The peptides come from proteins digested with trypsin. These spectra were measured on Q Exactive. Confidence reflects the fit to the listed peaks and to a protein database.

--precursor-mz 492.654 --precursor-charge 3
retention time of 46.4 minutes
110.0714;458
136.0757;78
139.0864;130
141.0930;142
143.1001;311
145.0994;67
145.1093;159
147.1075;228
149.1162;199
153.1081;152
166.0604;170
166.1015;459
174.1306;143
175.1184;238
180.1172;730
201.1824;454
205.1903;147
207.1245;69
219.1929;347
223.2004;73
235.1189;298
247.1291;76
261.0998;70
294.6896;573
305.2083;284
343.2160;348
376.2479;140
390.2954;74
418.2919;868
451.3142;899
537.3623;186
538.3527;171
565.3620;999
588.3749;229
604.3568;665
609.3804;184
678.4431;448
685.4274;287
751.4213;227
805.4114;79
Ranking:
1. [+304.2054]-LFLLPHK[+304.2054] 0.98
Modified residues: an iTRAQ 8-plex tag on the N-terminus and an iTRAQ 8-plex tag on K7 | Molecular formula: C58[13C]14H118N16[15N]2O14 | Theoretical neutral mass: 1474.9485 Da | Intensity explained: 51% | Precursor neutral mass: 1474.940 Da | Stretches of unproven order: none
Identified fragments: b2 565.36, y1 451.31, b1 418.29, y2^2 294.69, Imm-H 110.07, b3 678.44, y3^2 343.22, internal PH 235.12, y3 685.43, cleaved tag 305.21, y2 588.37, a2 537.36, a1 390.30, internal PH-CO 207.12